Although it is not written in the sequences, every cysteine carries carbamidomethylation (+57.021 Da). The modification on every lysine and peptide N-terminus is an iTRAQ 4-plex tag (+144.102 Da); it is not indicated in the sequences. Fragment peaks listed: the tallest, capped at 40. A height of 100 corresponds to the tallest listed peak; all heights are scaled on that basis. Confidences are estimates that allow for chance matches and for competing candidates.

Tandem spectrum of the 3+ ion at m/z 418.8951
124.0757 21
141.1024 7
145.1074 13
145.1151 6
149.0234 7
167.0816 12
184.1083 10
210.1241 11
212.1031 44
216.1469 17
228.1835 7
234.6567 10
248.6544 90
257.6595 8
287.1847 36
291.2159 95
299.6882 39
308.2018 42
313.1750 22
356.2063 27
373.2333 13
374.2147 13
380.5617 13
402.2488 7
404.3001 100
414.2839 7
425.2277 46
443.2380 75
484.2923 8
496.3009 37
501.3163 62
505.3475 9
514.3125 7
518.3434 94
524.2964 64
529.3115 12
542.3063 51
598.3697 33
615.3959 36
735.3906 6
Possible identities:
  AASS(+79.97)VPNLK (fairly high, 90%)
  AAS(+79.97)SVPNLK (very low, 10%)
Chemical formula: C46[13C]6H92N13[15N]2O18P
Theoretical neutral mass: 1253.6624 Da
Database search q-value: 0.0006
Ions assigned, taking the likeliest candidate: 184.1083 = int. PN-CO, 212.1031 = int. PN, 216.1469 = b1+, 287.1847 = b2+, 291.2159 = y1+, 299.6882 = y4-NH3++, 308.2018 = y4++, 356.2063 = b3-H2O+, 374.2147 = b3+, 404.3001 = y2+, 443.2380 = b4-H3PO4+, 501.3163 = y3-NH3+, 518.3434 = y3+, 542.3063 = b5-H3PO4+, 598.3697 = y4-NH3+, 615.3959 = y4+

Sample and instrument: The analysed material came from Homo sapiens. Recorded for this sample: strain: HCT116; material: cells; extract: IMAC phosphopeptide enrichment; itraq mix: metastatic clone (116, 117) and non-metastatic parent clone (114, 115). The digesting enzyme was trypsin. The mass spectrometer used for acquisition was LTQ Orbitrap Velos.